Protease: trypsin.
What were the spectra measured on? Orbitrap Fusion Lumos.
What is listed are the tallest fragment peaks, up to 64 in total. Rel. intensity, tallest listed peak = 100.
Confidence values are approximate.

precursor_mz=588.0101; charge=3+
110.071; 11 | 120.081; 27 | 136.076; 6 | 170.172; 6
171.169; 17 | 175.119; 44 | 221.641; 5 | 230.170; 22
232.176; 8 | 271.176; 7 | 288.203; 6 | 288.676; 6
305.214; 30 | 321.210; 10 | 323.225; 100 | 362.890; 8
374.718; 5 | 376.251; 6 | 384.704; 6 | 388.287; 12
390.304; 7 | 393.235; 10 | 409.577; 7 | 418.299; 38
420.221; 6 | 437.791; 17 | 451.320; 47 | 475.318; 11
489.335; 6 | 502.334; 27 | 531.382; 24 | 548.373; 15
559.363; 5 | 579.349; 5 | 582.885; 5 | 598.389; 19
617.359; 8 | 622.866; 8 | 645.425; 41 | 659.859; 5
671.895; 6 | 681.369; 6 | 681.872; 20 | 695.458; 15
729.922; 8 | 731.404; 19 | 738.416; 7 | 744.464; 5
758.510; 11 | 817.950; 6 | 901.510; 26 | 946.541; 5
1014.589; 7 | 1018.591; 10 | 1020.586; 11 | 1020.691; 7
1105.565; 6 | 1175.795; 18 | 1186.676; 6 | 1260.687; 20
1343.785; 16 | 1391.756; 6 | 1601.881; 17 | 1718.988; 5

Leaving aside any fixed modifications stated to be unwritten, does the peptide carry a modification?
Yes, specifically a TMTpro tag on the N-terminus.

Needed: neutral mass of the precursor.
It comes to 1761.008 Da, via (m/z − 1.00728) × 3.

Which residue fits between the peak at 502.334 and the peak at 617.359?
It works out to 115.025, which fits aspartate (D) (residue mass 115.027).

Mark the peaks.
175.119	y(1)
305.214	intact tag
502.334	y(4)
901.510	y(8)
1260.687	b(9)
731.404	y(6)
617.359	y(5)
1014.589	y(9)
271.176	y(2)-NH3
288.676	b(2)++
288.203	y(2)
681.369	b(10)++
671.895	y(12)++
1186.676	y(11)
374.718	b(4)++

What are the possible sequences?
{"(+304.21)-DRATLGINDTLIR": 0.99}